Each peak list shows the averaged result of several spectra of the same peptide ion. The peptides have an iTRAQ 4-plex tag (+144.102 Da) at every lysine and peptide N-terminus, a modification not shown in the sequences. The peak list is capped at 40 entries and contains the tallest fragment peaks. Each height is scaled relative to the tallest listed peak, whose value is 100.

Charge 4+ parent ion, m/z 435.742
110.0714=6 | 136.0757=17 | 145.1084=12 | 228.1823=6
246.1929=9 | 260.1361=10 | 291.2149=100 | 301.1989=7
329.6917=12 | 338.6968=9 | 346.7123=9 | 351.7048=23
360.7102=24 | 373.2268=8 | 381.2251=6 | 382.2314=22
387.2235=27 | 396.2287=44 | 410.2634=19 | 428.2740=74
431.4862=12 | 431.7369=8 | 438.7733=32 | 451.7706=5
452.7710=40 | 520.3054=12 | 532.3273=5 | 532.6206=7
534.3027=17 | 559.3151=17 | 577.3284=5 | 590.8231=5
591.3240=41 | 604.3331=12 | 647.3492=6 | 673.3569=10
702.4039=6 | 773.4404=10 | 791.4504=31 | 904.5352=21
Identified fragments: 110.07: imm(H) | 136.08: imm(Y) | 145.11: whole tag | 260.14: b1+ | 291.21: y1+ | 351.70: b4-H2O++ | 360.71: b4++ | 387.22: b5-H2O++ | 396.23: b5++ | 410.26: y2-H2O+ | 428.27: y2+ | 431.49: precursor-NH3++++ | 431.74: precursor-NH3++++ isotope | 452.77: b6++ | 532.33: internal KTSA | 534.30: b7++ | 559.32: y3+ | 591.32: b8++ | 673.36: y4+ | 702.40: b4-H2O+ | 773.44: b5-H2O+ | 791.45: b5+ | 904.54: b6+
Proposed peptide: DKTSALYNMHK
How sure: 99%
Mods: only the fixed ones
Chemical formula: C68[13C]9H126N19[15N]3O21S
Calculated mass: 1738.9402 Da
Explained intensity: 77%
Residues whose order the peaks leave open: K2-S4

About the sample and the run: Species: Plasmodium falciparum. Which fragmentation method? HCD.